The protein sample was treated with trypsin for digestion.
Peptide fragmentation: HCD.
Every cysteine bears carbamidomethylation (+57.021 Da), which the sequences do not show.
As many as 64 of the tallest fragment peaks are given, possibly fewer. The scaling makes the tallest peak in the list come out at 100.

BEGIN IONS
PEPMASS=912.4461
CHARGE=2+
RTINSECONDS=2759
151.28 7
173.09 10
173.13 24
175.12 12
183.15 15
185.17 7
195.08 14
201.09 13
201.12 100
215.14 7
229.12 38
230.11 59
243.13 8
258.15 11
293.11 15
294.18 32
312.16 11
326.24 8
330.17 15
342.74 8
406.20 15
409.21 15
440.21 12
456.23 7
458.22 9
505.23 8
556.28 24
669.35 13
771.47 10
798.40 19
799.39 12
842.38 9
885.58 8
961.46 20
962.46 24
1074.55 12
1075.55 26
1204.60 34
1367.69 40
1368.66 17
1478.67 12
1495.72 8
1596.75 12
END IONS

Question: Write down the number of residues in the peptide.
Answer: Peptide length = 14 residues.

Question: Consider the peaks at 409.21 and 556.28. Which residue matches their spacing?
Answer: Between the peaks lies a gap of 147.07, matching phenylalanine (F), for which the residue mass is 147.07.

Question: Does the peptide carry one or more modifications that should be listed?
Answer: No, none to report.

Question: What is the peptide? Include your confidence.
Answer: DITQYELYELFDFK (confident, 99%)

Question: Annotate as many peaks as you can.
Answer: 201.12 a(2); 229.12 b(2); 230.11 int TQ; 243.13 int EL; 293.11 int YE; 294.18 y(2); 312.16 b(3)-H2O; 330.17 b(3); 406.20 int YEL; 409.21 y(3); 440.21 b(4)-H2O; 458.22 b(4); 505.23 int ELFD; 556.28 y(4); 798.40 y(6); 961.46 y(7); 1074.55 y(8)

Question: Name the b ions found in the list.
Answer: b2, b3 and b4.

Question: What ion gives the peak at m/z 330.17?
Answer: The peak at m/z 330.17 comes from b(3), that is, the first 3 residues (DIT), charge 1+.